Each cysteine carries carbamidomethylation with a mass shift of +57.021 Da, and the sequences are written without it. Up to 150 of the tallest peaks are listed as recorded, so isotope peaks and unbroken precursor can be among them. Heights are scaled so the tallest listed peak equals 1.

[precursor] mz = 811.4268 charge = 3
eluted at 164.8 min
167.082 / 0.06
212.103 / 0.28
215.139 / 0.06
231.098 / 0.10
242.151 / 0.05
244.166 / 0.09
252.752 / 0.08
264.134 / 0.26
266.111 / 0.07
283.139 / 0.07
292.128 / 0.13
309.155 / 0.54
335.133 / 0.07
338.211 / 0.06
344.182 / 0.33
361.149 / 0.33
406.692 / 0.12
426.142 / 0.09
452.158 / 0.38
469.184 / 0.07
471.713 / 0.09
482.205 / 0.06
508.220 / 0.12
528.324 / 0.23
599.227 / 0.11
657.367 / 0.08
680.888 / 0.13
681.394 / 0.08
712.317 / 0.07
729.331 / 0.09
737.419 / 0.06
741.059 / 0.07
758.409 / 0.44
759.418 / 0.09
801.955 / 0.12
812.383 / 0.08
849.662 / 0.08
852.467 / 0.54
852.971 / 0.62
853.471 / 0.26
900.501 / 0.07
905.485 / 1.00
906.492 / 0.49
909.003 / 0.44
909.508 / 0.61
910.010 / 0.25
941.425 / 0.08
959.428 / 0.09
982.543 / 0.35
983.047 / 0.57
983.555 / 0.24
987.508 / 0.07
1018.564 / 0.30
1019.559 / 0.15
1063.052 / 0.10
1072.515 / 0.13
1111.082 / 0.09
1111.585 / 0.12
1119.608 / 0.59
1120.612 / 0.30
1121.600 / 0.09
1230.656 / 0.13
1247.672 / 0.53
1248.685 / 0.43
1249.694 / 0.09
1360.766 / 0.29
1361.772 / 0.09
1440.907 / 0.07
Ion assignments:
- y7, 905.485
- y14++ 13C, 852.971
- y15++ 13C, 909.508
- y9, 1119.608
- y16++ 13C, 983.047
- y14++, 852.467
- b3, 309.155
- y10, 1247.672
- y7 13C, 906.492
- y6, 758.409
- y15++, 909.003
- y10 13C, 1248.685
- b4-NH3, 452.158
- y16++, 982.543
- internal-LTE, 344.182
- y9 13C, 1120.612
- y8, 1018.564
- y11, 1360.766
- b2, 212.103
- y14++ 13C2, 853.471
- y15++ 13C2, 910.010
- y16++ 13C2, 983.555
- y4, 528.324
- y8 13C, 1019.559
- y11++, 680.888
- b3-NH3, 292.128
- y10-NH3, 1230.656
- b9, 1072.515
- y18++ 13C, 1111.585
- y13++, 801.955
- b5-NH3, 599.227
- internal-TE, 231.098
- y10 13C2, 1249.694
- y6 13C, 759.418
- b8, 959.428
- y18++, 1111.082
- y2, 244.166
- b6, 729.331
- y11 13C, 1361.772
- b8-H2O, 941.425
- y5, 657.367
- y11++ 13C, 681.394
- y15-NH3++, 900.501
- b6-NH3, 712.317
- b4, 469.184
- y18+++, 741.059
- y12++, 737.419
- internal-LT, 215.139
- internal-IQ, 242.151
Candidates, best first:
  (+26)-QGPCFLTELIQTIFTEQRPK (favoured)
Observed mass: 2431.259 Da

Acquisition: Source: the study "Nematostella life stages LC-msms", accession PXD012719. The biological source of the sample is Nematostella vectensis. Digested with trypsin. Spectra were acquired by HCD fragmentation; the instrument was Q Exactive.